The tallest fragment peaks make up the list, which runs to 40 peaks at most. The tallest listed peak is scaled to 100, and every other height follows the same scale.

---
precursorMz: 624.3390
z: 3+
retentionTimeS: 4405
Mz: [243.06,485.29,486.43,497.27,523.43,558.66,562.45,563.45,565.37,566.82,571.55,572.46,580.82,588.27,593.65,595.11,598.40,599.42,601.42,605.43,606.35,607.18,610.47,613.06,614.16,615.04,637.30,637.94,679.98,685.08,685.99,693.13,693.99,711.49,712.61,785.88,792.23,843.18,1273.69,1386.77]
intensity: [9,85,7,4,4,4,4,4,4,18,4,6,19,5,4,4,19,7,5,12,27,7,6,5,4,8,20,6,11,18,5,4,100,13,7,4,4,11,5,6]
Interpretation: DANFGEGLKDILLPVGGR, 90%
Theoretical neutral mass: 1869.9949 Da; Precursor error: +0.2 ppm; Share of listed intensity explained: 73%; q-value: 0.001; Precursor neutral mass: 1869.995 Da; Order taken from the database: D1-A2, F4-I11, P14-V15, G16-R18
Explained peaks: y5++ = 243.06 | y5 = 485.29 | y5 M+1 = 486.43 | y16+++ = 562.45 | b11++ = 580.82 | y6 = 598.40 | y6 M+1 = 599.42 | a6 = 606.35 | y12-H2O++ = 610.47 | b12++ = 637.30 | b13-H2O++ = 685.08 | b13++ = 693.99 | y7 = 711.49 | y15++ = 785.88 | b15++ = 792.23 | y16++ = 843.18 | b12 = 1273.69 | b13 = 1386.77

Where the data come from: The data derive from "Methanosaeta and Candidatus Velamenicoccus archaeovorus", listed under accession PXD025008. The sample: run type: fraction series; organism: Methanosaeta and Candidatus Velamenicoccus archaeovorus (enrichment culture); material: cells; medium: methanogenic medium with limonene as carbon source; extract: 10 000 S pellet (10kS cells); fraction: gel slice 01. Proteolysis: trypsin. Mass spectrometer LTQ Orbitrap Velos, fragmentation CID. Expect fragment mass errors of up to 0.5 m/z.